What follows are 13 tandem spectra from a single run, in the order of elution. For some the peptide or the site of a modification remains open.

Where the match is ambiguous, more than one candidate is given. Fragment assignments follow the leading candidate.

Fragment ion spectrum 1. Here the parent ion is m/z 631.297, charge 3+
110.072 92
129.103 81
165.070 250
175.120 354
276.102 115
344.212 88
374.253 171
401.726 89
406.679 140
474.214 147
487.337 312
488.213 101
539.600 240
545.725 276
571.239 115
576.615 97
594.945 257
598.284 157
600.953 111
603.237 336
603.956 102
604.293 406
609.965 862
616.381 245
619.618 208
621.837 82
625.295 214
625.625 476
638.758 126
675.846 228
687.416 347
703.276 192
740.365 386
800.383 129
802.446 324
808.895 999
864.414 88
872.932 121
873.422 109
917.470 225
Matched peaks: y1 (175.120); y3 (374.253); y4 (487.337); y5 (616.381); y6 (687.416); y6²⁺ (344.212); y7 (802.446); y7²⁺ (401.726); y8 (917.470); y11²⁺ (675.846); y12²⁺ (740.365); y13²⁺ (808.895); y13³⁺ (539.600); y14²⁺ (872.932); b2 (276.102); b6²⁺ (406.679); b7²⁺ (488.213); b8²⁺ (545.725); b9²⁺ (603.237); b10²⁺ (638.758); b11²⁺ (703.276); y13-NH3²⁺ (800.383); y14-NH3²⁺ (864.414); precursor-CH4SO³⁺ (609.965); precursor-H2O³⁺ (625.295); precursor-NH3³⁺ (625.625); immonium H (110.072)
Potential peptides:
1. M[Oxidation]QHERNYDDAELAKR: 0.99
Calculated mass: 1890.8643 Da
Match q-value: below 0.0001
Observed mass: 1890.869 Da
Order taken from the database: R5-N6, A13-K14

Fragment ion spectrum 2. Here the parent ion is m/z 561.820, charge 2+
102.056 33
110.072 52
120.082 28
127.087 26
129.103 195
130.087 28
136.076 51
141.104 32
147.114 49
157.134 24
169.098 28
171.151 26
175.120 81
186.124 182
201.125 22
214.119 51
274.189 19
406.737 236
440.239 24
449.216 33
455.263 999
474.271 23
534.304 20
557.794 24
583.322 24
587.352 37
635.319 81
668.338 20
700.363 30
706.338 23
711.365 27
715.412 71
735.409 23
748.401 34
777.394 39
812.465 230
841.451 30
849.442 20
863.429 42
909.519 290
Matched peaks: y1 (175.120); y4 (474.271); y5 (587.352); y7 (715.412); y8 (812.465); y8²⁺ (406.737); y9 (909.519); y9²⁺ (455.263); b2 (214.119); a2 (186.124); immonium E (102.056)
Potential peptides:
1. NVPPGALGIER: 0.99
Calculated mass: 1121.6193 Da
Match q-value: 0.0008
Protein: Bifunctional protein GlmU (glmU, A0A1M6CUI8)
Location: 429-439
Observed mass: 1121.625 Da
Order taken from the database: N1-V2, G5-A6, G8-E10

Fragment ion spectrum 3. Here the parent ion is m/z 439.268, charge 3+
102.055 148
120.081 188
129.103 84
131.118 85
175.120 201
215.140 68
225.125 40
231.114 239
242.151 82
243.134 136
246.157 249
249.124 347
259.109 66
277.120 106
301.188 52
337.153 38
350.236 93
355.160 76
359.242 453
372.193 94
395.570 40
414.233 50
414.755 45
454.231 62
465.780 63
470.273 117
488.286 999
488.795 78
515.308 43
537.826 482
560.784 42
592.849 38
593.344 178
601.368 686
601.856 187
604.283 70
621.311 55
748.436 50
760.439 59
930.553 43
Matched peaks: y1 (175.120); y6²⁺ (350.236); y7²⁺ (414.755); y9²⁺ (537.826); y10²⁺ (601.856); b2 (242.151); b4 (488.286); y10-H2O²⁺ (592.849); y10-NH3²⁺ (593.344); b2-NH3 (225.125); b4-H2O (470.273); int FE-CO (249.124); int FE-H2O (259.109); int FE (277.120); immonium E (102.055); immonium F (120.081)
Potential peptides:
1. IQVFEGVVIRR: 0.99
Calculated mass: 1314.7772 Da
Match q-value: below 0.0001
Observed mass: 1314.782 Da
Order taken from the database: V3-F4, G6-R10

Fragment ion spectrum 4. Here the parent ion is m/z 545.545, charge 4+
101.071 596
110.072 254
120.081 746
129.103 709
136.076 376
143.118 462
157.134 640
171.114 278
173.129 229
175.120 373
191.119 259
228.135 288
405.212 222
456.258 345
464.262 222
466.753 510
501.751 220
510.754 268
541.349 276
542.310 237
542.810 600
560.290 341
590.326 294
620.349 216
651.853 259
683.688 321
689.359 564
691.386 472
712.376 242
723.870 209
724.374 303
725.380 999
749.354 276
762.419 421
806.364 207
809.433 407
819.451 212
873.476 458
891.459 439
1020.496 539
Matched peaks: y1 (175.120); y3 (405.212); y5 (590.326); y6 (691.386); y7 (762.419); y8 (891.459); y9 (1020.496); y9²⁺ (510.754); y10²⁺ (560.290); y13²⁺ (723.870); y20³⁺ (689.359); b2 (171.114); b3 (228.135); y9-H2O²⁺ (501.751); a2 (143.118); immonium Q (101.071); immonium H (110.072); y13²⁺ isotope (724.374)
Potential peptides:
1. LGGIGHVVAQQVEEATGKETR: 0.99
Calculated mass: 2178.1393 Da
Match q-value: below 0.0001
Protein: ATP-dependent 6-phosphofructokinase (pfkA, A0A1M6DFJ2)
Location: 264-284
Observed mass: 2178.151 Da
Order taken from the database: I4-V8, A9-Q11, G17-K18, E19-T20

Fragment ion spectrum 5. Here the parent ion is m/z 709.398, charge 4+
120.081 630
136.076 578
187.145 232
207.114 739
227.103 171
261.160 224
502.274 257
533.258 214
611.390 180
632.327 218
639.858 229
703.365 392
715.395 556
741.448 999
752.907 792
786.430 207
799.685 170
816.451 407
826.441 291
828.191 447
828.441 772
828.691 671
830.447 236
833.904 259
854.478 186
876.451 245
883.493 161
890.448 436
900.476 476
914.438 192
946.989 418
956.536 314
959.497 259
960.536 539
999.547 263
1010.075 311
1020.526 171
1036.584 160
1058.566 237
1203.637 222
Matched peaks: y5 (533.258); y6 (632.327); y7 (703.365); y8 (816.451); b18²⁺ (960.536); b19²⁺ (1010.075)
Potential peptides:
1. GIVLREPSVVAIQRDTGQVLAVGEEAK: 0.60
Observed mass: 2833.563 Da
Apparently also in the isolation window: TLGFVNAPALMQR/2 at m/z 709.39, with y6 (715.395); y7 (786.430); y8 (900.476); y9 (999.547); y11 (1203.637)

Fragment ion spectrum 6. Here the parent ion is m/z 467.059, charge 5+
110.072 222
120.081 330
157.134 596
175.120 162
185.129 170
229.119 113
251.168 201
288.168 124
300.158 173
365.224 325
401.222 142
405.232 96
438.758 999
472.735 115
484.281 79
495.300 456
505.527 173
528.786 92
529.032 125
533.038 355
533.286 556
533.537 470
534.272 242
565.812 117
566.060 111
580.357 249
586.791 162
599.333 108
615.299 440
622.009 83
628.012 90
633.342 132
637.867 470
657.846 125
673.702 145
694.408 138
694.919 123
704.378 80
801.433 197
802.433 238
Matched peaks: y1 (175.120); y4²⁺ (251.168); y6²⁺ (365.224); y7²⁺ (438.758); y8²⁺ (495.300); y10²⁺ (580.357); y11²⁺ (637.867); y12²⁺ (694.408); y16³⁺ (628.012); y17³⁺ (673.702); b2 (185.129); b8²⁺ (472.735); b10²⁺ (586.791); b11²⁺ (615.299); y5-NH3 (599.333); a2 (157.134); int ID (229.119); immonium H (110.072); immonium F (120.081)
Potential peptides:
1. ALQHEIDHLDGILFIDRAVR: 0.99
Calculated mass: 2330.2495 Da
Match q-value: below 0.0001
Protein: Peptide deformylase (def, A0A1M6BPS5)
Location: 127-146
Observed mass: 2330.259 Da
Order taken from the database: A1-L2, E5-H8, I15-D16, R17-V19
Apparently also in the isolation window: AIVEALPAVEMVR/3 at m/z 466.60, with y3 (405.232); b5 (484.281); y4 (534.272); y5 (633.342); y6 (704.378); y7 (801.433)

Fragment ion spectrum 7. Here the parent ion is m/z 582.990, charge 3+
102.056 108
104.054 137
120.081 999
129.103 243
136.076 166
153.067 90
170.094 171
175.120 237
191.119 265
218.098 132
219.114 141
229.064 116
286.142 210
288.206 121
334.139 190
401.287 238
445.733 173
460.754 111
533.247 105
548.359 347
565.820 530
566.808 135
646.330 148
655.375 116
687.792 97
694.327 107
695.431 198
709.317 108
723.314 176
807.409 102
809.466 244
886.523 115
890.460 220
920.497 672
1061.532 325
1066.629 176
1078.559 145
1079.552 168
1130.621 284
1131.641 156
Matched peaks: y5 (694.327); y6 (807.409); y7 (920.497); y7²⁺ (460.754); y9 (1130.621); y9²⁺ (565.820); b2 (219.114); b3 (334.139); y1-H2O (129.103); y9-CH4SO (1066.629); b8-H2O (809.466); a2 (191.119); int DLG (286.142); immonium E (102.056); immonium M (104.054); immonium F (120.081)
Potential peptides:
1. FADLGIPLLIDEM[Oxidation]RK: 0.90
Calculated mass: 1745.9386 Da
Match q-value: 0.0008
Protein: Probable chemoreceptor glutamine deamidase CheD (cheD, A0A1M6FV54)
Location: 72-86
Observed mass: 1745.948 Da
Order taken from the database: F1-A2, L4-I6, P7-L8, D11-K15

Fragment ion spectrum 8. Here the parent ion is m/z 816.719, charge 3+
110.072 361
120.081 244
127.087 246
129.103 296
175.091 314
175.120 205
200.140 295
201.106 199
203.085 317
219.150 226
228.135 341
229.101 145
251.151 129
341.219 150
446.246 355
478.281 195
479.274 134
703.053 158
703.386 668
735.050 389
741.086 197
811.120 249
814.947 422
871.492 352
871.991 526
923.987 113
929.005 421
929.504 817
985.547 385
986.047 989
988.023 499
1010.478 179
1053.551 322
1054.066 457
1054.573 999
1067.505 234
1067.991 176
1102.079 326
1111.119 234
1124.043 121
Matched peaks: y4 (446.246); b2 (203.085); y1-H2O (129.103); y2-H2O (200.140); a2 (175.091); immonium F (120.081)
Potential peptides:
1. AMINSTSADQWKMDIYFPMAK: 0.60
Observed mass: 2447.135 Da

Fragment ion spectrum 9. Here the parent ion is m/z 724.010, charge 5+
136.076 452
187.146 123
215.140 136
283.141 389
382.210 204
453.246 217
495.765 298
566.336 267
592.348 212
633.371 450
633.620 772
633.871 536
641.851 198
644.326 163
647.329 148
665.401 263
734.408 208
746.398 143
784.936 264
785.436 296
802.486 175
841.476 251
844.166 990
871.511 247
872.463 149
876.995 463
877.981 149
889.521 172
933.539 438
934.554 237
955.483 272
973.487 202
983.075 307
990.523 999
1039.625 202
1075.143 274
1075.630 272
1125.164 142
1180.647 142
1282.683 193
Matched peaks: y12 (1282.683); y12²⁺ (641.851); y14²⁺ (734.408); y15²⁺ (784.936); y16²⁺ (841.476); y17²⁺ (876.995); y18²⁺ (933.539); y19²⁺ (983.075); y20²⁺ (1039.625); y21²⁺ (1075.143); y25³⁺ (844.166); b2 (215.140); b6 (644.326); b9 (973.487); b9-H2O (955.483); a2 (187.146); int PGQ (283.141); int PGQV (382.210); int PGQVA (453.246); int PGQVAL (566.336); immonium Y (136.076); y15²⁺ isotope (785.436)
Potential peptides:
1. ITTVDNIDTIPGQVALVIALTGKPGHYGVKPTAQK: 0.90
Calculated mass: 3615.0036 Da
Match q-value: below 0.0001
Protein: Copper transport outer membrane protein, MctB (SAMN02745219_02225, A0A1M6I6Y3)
Location: 249-283
Observed mass: 3615.014 Da
Order taken from the database: I1-T2, T3-N6, I7-T9, P11-V14, G22-K23, P24-K35
Apparently also in the isolation window: VHLIEPLSYQPFVNLMNR/3 at m/z 724.06, with b5 (592.348); y5 (647.329); y6 (746.398); b7 (802.486); b8 (889.521); y8 (990.523); b10 (1180.647)

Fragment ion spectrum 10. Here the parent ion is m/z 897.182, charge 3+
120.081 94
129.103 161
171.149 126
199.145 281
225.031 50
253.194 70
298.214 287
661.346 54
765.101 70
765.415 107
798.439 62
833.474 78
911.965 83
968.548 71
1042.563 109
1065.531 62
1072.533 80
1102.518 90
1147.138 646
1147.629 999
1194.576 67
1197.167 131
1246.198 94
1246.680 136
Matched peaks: y20²⁺ (1147.138); y22²⁺ (1246.198); b2 (199.145); b3 (298.214); a2 (171.149); immonium F (120.081)
Potential peptides:
1. VVVVPLFLSQGVHMKEDIPEILAR: 0.60
Observed mass: 2688.524 Da

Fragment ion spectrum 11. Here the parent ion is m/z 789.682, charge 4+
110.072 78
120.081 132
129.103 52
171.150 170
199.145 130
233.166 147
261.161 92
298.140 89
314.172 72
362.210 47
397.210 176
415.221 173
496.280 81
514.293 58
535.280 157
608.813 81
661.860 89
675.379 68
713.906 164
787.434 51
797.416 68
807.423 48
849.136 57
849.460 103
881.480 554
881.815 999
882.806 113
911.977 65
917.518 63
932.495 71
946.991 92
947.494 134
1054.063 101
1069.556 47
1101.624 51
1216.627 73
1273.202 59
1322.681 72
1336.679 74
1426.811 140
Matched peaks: y6 (675.379); y8 (917.518); y10 (1101.624); y13 (1426.811); y13²⁺ (713.906); y14²⁺ (787.434); y23²⁺ (1273.202); y23³⁺ (849.136); y24³⁺ (881.480); b2 (199.145); b3 (314.172); b4 (415.221); b5 (514.293); b4-H2O (397.210); b5-H2O (496.280); a2 (171.150); immonium H (110.072); immonium F (120.081); y24³⁺ isotope (881.815)
Potential peptides:
1. VVDTVPPGVVFTSFHFPEVAINKLTNTAR: 0.90
Calculated mass: 3154.6815 Da
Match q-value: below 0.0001
Protein: Formate dehydrogenase (NADP) alpha subunit (SAMN02745219_03250, A0A1M6LVE9)
Location: 479-507
Observed mass: 3154.699 Da
Order taken from the database: P7-H15, P17-V19, A20-I21, N22-K23, L24-R29

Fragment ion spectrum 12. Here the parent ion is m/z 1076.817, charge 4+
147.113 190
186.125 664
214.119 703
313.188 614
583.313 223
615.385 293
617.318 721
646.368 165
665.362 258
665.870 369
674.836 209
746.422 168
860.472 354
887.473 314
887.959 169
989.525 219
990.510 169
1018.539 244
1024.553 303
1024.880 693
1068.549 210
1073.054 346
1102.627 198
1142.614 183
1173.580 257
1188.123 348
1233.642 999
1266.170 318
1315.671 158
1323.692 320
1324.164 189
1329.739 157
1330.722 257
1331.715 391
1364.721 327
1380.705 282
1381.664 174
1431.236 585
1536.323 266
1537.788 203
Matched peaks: y1 (147.113); y6 (615.385); y7 (746.422); y8 (860.472); y9 (989.525); y11 (1233.642); y11²⁺ (617.318); y12²⁺ (674.836); y21²⁺ (1188.123); y23²⁺ (1266.170); y24²⁺ (1323.692); y25²⁺ (1380.705); y26²⁺ (1431.236); b2 (214.119); b3 (313.188); b10 (1102.627); b12 (1330.722); b12²⁺ (665.870); b16²⁺ (887.473); b28²⁺ (1536.323); b28³⁺ (1024.553); a2 (186.125); b28³⁺ isotope (1024.880); b12 isotope (1331.715)
Potential peptides:
1. NVVLEKKFGSPMITNDGVTIAREIELTDPFENMGAQLVK: 0.90
Calculated mass: 4303.2232 Da
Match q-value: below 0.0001
Protein: Chaperonin GroEL (groEL, A0A1M6E6S5)
Location: 37-75
Observed mass: 4303.239 Da
Order taken from the database: N1-V2, L4-S10, P11-M12, G17-V18, T19-T27, P29-F30, G34-V38

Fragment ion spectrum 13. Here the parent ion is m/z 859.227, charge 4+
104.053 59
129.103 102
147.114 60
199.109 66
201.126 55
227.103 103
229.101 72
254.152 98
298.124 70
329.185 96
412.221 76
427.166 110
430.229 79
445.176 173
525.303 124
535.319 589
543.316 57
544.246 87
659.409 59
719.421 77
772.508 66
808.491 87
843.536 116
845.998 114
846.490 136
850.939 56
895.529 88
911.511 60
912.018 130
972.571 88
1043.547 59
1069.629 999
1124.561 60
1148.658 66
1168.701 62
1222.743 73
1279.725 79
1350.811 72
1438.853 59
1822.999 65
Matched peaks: y1 (147.114); y6 (659.409); y7 (772.508); y8 (843.536); y9 (972.571); y10 (1069.629); y10²⁺ (535.319); y11 (1168.701); b2 (201.126); b4 (329.185); b6 (543.316); b12 (1222.743); b14 (1350.811); b15²⁺ (719.421); b18²⁺ (845.998); b19²⁺ (911.511); y1-H2O (129.103); y12-H2O (1279.725); b6-H2O (525.303); b17-H2O²⁺ (808.491); int TP (199.109); int PE (227.103); int MP (229.101); int PVG (254.152); int PMSE (445.176); int PMSEV (544.246); immonium M (104.053)
Potential peptides:
1. ISGALTPVLKELGASPVGMPMSEVPEALQTGIIK: 0.90
Calculated mass: 3432.8612 Da
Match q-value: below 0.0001
Protein: TRAP-type C4-dicarboxylate transport system, substrate-binding protein (SAMN02745219_00230, A0A1M6APT6)
Location: 184-217
Observed mass: 3432.879 Da
Order taken from the database: I1-S2, G3-A4, L5-T6, P7-L12, G13-A14, P16-G18, P20-E23, Q29-I33

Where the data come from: The sample was sourced from Desulfofundulus sp. TPOSR. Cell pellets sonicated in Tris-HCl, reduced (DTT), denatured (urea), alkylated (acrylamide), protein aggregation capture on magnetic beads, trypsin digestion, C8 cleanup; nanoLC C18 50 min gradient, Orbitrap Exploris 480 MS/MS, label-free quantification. Recorded for this sample: strain: TPOSR (DSM 110707); genome: GCF_011393055.1; material: cells; treatment: lactate (20 mM) as electron donor; time: mid-exponential phase. Digestion enzyme: trypsin. Which instrument and fragmentation? Orbitrap Exploris 480 and HCD.